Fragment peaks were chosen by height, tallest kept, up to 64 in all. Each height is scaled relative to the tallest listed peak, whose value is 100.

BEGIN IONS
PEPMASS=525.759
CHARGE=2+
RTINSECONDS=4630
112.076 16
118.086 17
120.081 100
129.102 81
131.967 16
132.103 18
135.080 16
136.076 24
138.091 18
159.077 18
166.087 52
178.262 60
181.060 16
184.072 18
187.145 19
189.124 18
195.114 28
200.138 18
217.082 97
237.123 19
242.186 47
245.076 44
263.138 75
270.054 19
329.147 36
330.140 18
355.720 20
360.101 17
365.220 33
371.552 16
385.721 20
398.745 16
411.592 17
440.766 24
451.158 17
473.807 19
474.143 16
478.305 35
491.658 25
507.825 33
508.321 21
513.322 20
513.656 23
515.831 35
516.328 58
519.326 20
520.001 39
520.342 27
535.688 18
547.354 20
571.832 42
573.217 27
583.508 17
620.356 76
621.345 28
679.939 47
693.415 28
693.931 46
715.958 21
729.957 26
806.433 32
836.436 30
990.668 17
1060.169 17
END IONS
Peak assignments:
y1+ +F 166.087
y2+ +A 237.123
y3+ +K 365.220
y4+ +L 478.305
y7+ +DNV 806.433
b2+ +DE 245.076
b3+ +D 360.101
b4+ +N 474.143
b5+ +V 573.217
a2+ 217.082
DNV internal 329.147
F immonium 120.081
Hits:
1. DEDNVLKAF | 0.99
Molecular formula: C46H71N11O17; Calculated mass: 1049.5029 Da; Share of listed intensity explained: 26%; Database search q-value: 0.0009; From protein: Transcriptional activator Myb (MYB, P10242); Location: 581-589; Protein's organism: Homo sapiens

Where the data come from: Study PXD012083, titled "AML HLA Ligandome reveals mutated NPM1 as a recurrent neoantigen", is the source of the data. Sample origin: Homo sapiens. The peptides were analyzed without enzymatic digestion. Fragmentation type: HCD.